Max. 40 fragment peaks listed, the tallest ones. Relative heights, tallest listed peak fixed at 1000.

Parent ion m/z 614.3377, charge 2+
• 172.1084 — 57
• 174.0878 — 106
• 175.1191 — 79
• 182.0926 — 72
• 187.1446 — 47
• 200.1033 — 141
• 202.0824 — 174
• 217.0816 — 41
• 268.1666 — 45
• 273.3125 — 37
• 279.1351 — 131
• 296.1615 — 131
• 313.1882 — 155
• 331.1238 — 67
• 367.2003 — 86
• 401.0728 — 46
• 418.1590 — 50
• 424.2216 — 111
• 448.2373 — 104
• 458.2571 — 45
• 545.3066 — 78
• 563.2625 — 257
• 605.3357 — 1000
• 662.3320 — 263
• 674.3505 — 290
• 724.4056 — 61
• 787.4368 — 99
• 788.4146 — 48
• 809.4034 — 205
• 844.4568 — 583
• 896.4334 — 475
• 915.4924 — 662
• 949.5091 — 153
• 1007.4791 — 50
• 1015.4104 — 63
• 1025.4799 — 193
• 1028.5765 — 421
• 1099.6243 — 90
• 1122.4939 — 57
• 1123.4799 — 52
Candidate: QAIAGLEEQIR, probability 99%
Calculated monoisotopic mass: 1226.6619 Da | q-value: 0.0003 | From protein: Putative zinc ribbon domain protein (FEAC_15470, A0A0D8FU14) | Taxon: Ferrimicrobium acidiphilum | Residues the ladder does not order: E8-I10
Labelled peaks:
ion	m/z
a2	172.11
y1	175.12
b2-H2O	182.09
b2	200.10
b3-NH3	296.16
b3	313.19
b4-NH3	367.20
b5-NH3	424.22
y4	545.31
p-H2O^2+	605.34
y5	674.35
y6	787.44
y7	844.46
y8	915.49
y9	1028.58
y10	1099.62

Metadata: The sample material stems from Ferrimicrobium acidiphilum DSM 19497. Sample conditions: strain: DSM 19497; material: cells. Proteolytic enzyme: trypsin. Instrument = Orbitrap Fusion; fragmentation = HCD.